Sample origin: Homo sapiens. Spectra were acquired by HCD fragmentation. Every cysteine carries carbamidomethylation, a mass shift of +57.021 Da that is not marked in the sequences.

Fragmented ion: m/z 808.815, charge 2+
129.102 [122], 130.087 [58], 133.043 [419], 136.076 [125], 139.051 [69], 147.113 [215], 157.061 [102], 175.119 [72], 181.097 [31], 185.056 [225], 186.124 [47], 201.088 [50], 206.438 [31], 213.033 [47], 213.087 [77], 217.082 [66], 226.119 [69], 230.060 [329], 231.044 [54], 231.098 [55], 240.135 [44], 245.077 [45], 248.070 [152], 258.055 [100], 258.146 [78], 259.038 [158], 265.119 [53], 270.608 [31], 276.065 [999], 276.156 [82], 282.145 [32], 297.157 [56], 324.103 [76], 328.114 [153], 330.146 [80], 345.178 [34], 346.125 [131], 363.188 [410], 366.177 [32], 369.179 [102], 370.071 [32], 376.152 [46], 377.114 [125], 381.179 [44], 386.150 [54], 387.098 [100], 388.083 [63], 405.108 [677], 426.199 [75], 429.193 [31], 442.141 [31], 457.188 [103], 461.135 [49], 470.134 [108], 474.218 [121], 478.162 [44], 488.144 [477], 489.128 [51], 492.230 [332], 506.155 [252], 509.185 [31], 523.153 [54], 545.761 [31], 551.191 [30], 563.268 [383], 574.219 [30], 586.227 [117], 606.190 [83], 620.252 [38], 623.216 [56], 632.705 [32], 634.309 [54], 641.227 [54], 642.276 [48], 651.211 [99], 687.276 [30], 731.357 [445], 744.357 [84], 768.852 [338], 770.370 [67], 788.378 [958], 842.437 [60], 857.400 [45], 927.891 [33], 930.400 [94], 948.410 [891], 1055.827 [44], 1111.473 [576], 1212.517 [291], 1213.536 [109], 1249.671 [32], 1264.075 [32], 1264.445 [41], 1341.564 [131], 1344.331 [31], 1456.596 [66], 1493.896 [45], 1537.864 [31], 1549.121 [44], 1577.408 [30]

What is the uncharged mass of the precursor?
A neutral mass of 1615.615 Da follows from (m/z − 1.00728) × 2.

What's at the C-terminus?
Residue: lysine (K).

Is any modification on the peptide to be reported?
No, there is none to report.

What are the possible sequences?
CDETYCGPAAESEK - high, 99%

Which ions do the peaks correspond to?
276.07 -> b2, 788.38 -> y8, 948.41 -> y9, 405.11 -> b3, 1111.47 -> y10, 488.14 -> b4-18, 731.36 -> y7, 133.04 -> a1, 363.19 -> y3, 563.27 -> y5, 492.23 -> y4, 1212.52 -> y11, 506.16 -> b4, 147.11 -> y1, 328.11 -> int(DET-18), 248.07 -> a2, 346.13 -> int(DET), 1341.56 -> y12, 377.11 -> a3, 136.08 -> Y immonium, 129.10 -> y1-18, 474.22 -> y4-18, 369.18 -> int(PAAE), 258.06 -> b2-18, 387.10 -> b3-18, 651.21 -> b5-18, 930.40 -> y9-18, 276.16 -> y2, 258.15 -> y2-18, 213.09 -> int(ET-18), 324.10 -> int(YC), 226.12 -> int(GPA), 770.37 -> y8-18, 217.08 -> int(ES), 1456.60 -> y13, 130.09 -> y1-17, 297.16 -> int(GPAA), 231.10 -> int(ET), 386.15 -> int(CGPA), 634.31 -> y6, 265.12 -> int(TY), 201.09 -> int(AE), 245.08 -> int(DE), 240.14 -> int(PAA), 478.16 -> a4, 345.18 -> y3-18, 509.19 -> int(DETY)

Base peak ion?
The peak at m/z 276.065 is b2: the first 2 residues (CD), charge 1+.

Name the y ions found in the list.
y1, y2, y3, y4, y5, y6, y7, y8, y9, y10, y11, y12 and y13.

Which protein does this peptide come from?
Carboxypeptidase B (CPB1, P15086), residues 268 to 281.